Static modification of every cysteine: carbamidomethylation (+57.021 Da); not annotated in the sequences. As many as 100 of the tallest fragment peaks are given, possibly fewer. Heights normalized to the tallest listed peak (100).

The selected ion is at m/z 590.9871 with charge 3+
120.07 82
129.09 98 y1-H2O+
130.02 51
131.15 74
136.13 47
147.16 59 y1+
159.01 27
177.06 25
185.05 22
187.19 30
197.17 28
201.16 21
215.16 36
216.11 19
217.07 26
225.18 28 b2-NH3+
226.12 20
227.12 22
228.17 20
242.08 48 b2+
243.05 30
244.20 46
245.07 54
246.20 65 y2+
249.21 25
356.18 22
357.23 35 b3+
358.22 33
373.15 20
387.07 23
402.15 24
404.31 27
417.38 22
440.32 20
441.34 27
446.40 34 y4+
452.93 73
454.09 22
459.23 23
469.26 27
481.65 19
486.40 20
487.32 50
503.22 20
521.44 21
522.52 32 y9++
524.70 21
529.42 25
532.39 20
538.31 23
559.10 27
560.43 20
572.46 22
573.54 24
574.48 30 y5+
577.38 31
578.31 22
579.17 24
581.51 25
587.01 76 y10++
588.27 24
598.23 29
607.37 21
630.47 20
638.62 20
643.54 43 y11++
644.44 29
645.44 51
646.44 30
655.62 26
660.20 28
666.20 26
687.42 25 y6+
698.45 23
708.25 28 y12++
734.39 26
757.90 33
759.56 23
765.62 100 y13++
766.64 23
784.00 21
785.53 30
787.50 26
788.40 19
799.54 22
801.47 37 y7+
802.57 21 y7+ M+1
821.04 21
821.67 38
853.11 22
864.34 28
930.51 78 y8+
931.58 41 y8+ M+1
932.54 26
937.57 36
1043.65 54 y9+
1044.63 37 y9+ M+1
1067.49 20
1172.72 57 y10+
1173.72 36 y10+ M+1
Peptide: LQDEIEIENLKAEVK
ID confidence: confident, 99%
Modified residues: none | Formula: C77H131N19O28 | Calculated mass: 1769.9411 Da | Precursor mass error: -0.9 ppm | Matched intensity: 32% | Bond coverage: 12 of 14 | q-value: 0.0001 | Stretches of unproven order: L1-Q2, A12-E13

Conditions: The specimen is from Exaiptasia diaphana. Experimental condition: material: host tissue fraction (symbionts removed). Digestion protease: trypsin. Note that the data were acquired on Orbitrap Fusion Lumos with HCD fragmentation. MS2 resolution: low (0.5 m/z tolerance).